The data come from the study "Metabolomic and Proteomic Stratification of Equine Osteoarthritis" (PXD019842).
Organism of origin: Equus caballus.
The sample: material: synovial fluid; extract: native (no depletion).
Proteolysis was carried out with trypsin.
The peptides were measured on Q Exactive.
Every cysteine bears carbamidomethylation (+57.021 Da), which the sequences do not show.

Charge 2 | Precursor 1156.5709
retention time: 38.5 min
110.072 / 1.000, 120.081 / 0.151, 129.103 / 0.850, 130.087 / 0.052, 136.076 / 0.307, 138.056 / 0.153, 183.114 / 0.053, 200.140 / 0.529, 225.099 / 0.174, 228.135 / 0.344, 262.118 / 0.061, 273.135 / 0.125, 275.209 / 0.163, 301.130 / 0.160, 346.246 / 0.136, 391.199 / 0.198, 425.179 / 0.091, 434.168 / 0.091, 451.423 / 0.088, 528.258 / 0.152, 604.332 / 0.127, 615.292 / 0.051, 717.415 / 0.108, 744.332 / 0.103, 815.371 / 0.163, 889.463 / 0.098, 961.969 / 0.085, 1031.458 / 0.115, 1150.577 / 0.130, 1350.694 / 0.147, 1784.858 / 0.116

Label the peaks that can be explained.
275.209 y2 | 346.246 y3 | 604.332 y5 | 717.415 y6 | 889.463 y8 | 1150.577 y10 | 1350.694 y12 | 228.135 b2 | 391.199 b3 | 528.258 b4 | 615.292 b5 | 744.332 b6 | 815.371 b7 | 129.103 y1-H2O | 130.087 y1-NH3 | 1031.458 b9-H2O | 200.140 a2 | 225.099 int HS | 262.118 int NF | 273.135 int YH-CO | 301.130 int YH | 425.179 int HSEA | 434.168 int NFGD | 110.072 imm H | 120.081 imm F | 136.076 imm Y

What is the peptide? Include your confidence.
1. NLYHSEAFSINFGDIEEAKK: high, 99%

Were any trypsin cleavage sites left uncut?
After K19; 1 in total.